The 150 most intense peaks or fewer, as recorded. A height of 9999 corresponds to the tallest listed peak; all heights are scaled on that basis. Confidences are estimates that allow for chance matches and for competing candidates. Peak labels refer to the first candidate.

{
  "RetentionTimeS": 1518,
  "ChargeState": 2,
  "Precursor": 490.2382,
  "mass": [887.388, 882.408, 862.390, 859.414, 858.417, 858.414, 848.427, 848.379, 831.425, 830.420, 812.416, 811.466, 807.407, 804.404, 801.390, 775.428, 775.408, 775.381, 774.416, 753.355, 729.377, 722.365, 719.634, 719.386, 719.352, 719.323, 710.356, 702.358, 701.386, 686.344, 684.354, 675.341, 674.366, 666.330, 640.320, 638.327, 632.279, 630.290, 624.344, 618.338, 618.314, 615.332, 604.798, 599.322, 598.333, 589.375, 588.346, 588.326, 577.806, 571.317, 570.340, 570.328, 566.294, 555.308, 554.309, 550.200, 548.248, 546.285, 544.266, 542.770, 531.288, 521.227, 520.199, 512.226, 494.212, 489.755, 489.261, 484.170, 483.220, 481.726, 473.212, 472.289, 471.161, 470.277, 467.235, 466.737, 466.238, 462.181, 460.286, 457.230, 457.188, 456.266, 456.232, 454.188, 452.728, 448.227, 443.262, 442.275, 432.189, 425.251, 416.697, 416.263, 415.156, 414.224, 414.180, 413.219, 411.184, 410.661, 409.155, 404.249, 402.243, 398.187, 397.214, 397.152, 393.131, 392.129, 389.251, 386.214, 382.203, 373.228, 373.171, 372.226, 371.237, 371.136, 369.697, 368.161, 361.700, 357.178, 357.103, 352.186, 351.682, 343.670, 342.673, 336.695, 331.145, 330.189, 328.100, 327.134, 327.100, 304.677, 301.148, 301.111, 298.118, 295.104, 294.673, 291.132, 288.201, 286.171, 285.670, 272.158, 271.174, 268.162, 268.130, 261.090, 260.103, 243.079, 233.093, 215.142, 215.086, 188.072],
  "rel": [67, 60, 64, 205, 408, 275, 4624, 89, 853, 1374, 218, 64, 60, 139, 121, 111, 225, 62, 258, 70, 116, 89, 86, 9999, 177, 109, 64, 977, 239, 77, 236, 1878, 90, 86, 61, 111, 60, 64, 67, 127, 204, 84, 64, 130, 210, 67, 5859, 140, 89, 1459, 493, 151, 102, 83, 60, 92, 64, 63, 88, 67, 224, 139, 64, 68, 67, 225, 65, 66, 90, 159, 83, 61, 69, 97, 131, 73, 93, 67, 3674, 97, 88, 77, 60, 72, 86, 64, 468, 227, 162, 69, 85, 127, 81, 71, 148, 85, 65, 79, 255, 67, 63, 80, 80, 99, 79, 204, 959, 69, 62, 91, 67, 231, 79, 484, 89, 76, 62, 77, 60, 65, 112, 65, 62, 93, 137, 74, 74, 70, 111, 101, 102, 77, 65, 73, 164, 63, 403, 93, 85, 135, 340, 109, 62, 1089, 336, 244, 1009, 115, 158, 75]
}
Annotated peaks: 288.201 (y2), 389.251 (y3), 460.286 (y4), 588.346 (y5), 294.673 (y5^2+), 719.386 (y6), 848.427 (y7), 261.090 (b2), 392.129 (b3), 271.174 (y2-NH3), 371.237 (y3-H2O), 372.226 (y3-NH3), 442.275 (y4-H2O), 443.262 (y4-NH3), 570.340 (y5-H2O), 571.317 (y5-NH3), 285.670 (y5-H2O^2+), 702.358 (y6-NH3), 351.682 (y6-NH3^2+), 830.420 (y7-H2O), 243.079 (b2-H2O), 233.093 (a2), 481.726 (prec-NH3^2+), 260.103 (internal-MQ), 301.148 (internal-QAT), 331.145 (internal-MQA), 432.189 (internal-MQAT), 352.186 (y6-NH3^2+ isotope), 373.228 (y3-NH3 isotope), 393.131 (b3 isotope)
Proposed peptides:
  MEMQATLR: secure, 99%
Modified residues: none
Theoretical neutral mass: 978.4627 Da
Precursor error: -0.8 ppm
Share of listed intensity explained: 70%
Backbone bonds with an ion: 6 of 7
Protein match: DUF6249 domain-containing protein (CCNA_03893, A0A0H3ICS3)
Location: 33-40
Protein's organism: Caulobacter vibrioides
Order taken from the database: L7-R8
Probably mixed in: FGVGSEINR (2+), giving 402.243 (y3), 531.288 (y4), 675.341 (y6), 831.425 (y8)

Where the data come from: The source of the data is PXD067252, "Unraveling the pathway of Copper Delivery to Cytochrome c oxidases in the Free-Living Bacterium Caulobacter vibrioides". The sample material stems from Caulobacter vibrioides NA1000. Conditions of this sample: strain: NA1000; material: whole cells. Digestion enzyme: trypsin. The mass spectrometer used for acquisition was timsTOF Pro.